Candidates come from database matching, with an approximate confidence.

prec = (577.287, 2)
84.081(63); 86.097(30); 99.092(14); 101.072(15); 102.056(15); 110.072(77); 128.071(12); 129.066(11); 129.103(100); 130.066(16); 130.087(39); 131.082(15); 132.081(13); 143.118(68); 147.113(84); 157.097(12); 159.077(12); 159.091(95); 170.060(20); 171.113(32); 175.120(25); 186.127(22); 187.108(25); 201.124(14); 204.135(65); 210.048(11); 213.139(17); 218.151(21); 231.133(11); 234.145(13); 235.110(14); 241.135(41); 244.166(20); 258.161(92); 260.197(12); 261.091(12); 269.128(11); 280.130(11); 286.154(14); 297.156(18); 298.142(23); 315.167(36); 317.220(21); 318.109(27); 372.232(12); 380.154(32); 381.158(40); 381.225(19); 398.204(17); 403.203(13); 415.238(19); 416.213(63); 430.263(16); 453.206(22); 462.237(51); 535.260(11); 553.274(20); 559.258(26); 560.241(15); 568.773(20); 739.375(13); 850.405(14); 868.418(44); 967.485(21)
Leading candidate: WVEK(+58.01)HPDGK
Assignment confidence: 0.75
Alternatives: none
Assigned peaks: 84.081 is K-NH3 immonium, 102.056 is E immonium, 110.072 is H immonium, 129.103 is y1-H2O, 130.087 is y1-NH3, 147.113 is y1, 159.091 is W immonium, 187.108 is y2-NH3, 204.135 is y2, 258.161 is a2, 286.154 is b2, 398.204 is y4-H2O, 416.213 is y4, 535.260 is y5-H2O, 553.274 is y5, 568.773 is precursor-NH3^2, 739.375 is y6, 850.405 is y7-H2O, 868.418 is y7, 967.485 is y8

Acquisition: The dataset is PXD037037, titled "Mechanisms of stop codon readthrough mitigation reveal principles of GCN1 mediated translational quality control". Species in the dataset: Caenorhabditis elegans and Homo sapiens. Cleaved with trypsin. The fragmentation method was HCD, and the measurements were made on Q Exactive HF.